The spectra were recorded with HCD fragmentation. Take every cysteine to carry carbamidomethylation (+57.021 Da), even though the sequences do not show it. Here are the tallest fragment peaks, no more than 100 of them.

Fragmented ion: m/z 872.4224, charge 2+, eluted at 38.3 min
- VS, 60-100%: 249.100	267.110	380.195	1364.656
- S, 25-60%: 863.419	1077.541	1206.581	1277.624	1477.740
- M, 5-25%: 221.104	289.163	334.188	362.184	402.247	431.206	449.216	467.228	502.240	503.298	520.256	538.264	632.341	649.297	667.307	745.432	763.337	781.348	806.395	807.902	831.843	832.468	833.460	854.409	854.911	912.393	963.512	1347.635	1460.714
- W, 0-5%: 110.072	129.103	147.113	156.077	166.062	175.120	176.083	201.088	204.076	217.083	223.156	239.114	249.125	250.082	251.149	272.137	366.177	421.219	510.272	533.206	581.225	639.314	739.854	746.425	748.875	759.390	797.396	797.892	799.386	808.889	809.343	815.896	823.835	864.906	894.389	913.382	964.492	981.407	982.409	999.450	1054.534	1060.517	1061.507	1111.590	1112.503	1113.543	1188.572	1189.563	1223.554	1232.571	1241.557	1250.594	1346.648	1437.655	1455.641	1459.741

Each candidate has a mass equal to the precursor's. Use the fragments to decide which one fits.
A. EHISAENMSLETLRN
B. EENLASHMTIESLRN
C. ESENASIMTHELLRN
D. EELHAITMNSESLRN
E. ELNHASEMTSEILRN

Best fit: A

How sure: 99%
Fragment assignments: [(289.163, "y2"), (402.247, "y3"), (503.298, "y4"), (632.341, "y5"), (745.432, "y6"), (832.468, "y7"), (1077.541, "y9"), (1206.581, "y10"), (1277.624, "y11"), (639.314, "y11 2+"), (1364.656, "y12"), (1477.740, "y13"), (807.902, "y14 2+"), (267.110, "b2"), (380.195, "b3"), (467.228, "b4"), (538.264, "b5"), (667.307, "b6"), (781.348, "b7"), (912.393, "b8"), (1112.503, "b10"), (1241.557, "b11"), (806.395, "b14 2+"), (272.137, "y2-NH3"), (1060.517, "y9-NH3"), (1188.572, "y10-H2O"), (1189.563, "y10-NH3"), (1346.648, "y12-H2O"), (1347.635, "y12-NH3"), (1459.741, "y13-H2O"), (1460.714, "y13-NH3"), (799.386, "y14-NH3 2+"), (249.100, "b2-H2O"), (362.184, "b3-H2O"), (449.216, "b4-H2O"), (520.256, "b5-H2O"), (649.297, "b6-H2O"), (763.337, "b7-H2O"), (894.389, "b8-H2O"), (981.407, "b9-H2O"), (982.409, "b9-NH3"), (1223.554, "b11-H2O"), (797.396, "b14-H2O 2+"), (797.892, "b14-NH3 2+"), (239.114, "a2"), (510.272, "a5"), (863.419, "p-H2O 2+"), (201.088, "AE internal"), (223.156, "HI-CO internal"), (251.149, "HI internal"), (110.072, "immonium H")]